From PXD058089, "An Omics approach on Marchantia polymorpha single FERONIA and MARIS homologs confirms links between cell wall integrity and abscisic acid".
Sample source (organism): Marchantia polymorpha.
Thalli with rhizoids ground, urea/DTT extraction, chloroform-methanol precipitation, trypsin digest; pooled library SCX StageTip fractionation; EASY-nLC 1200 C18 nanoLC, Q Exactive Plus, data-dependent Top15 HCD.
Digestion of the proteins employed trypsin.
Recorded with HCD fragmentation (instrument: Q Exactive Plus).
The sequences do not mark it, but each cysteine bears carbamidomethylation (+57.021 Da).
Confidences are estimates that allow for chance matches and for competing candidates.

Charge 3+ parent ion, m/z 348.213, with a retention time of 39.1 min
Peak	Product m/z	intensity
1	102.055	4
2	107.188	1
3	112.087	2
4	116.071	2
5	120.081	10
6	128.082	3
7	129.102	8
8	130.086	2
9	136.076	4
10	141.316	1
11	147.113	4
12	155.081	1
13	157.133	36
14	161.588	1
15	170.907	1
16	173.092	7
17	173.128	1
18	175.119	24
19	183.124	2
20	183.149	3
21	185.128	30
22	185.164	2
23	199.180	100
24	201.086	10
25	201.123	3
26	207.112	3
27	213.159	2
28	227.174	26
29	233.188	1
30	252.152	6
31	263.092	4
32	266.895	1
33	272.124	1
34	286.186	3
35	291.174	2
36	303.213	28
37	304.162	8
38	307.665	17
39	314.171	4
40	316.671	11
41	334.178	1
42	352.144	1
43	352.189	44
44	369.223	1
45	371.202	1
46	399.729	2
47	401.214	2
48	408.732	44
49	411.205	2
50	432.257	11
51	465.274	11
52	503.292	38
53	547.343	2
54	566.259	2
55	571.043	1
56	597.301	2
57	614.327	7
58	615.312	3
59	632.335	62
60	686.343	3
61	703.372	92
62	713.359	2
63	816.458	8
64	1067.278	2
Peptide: LLLAEAEKR
Estimated confidence: firm, 99%
PTMs: none; Order taken from the database: none
Assigned peaks: 102.06 Imm-E, 112.09 Imm-R-NH3, 157.13 int. LA-CO, 173.09 int. AE-CO, 175.12 y1, 185.13 int. LA, 199.18 a2, 201.09 int. AE, 227.17 b2, 252.15 y4^2, 272.12 int. AEA, 286.19 y2-NH3, 303.21 y2, 307.67 y5-H2O^2, 314.17 int. LAE, 316.67 y5^2, 352.19 y6^2, 399.73 y7-H2O^2, 408.73 y7^2, 432.26 y3, 465.27 y8^2, 503.29 y4, 614.33 y5-H2O, 615.31 y5-NH3, 632.34 y5, 686.34 y6-NH3, 703.37 y6, 816.46 y7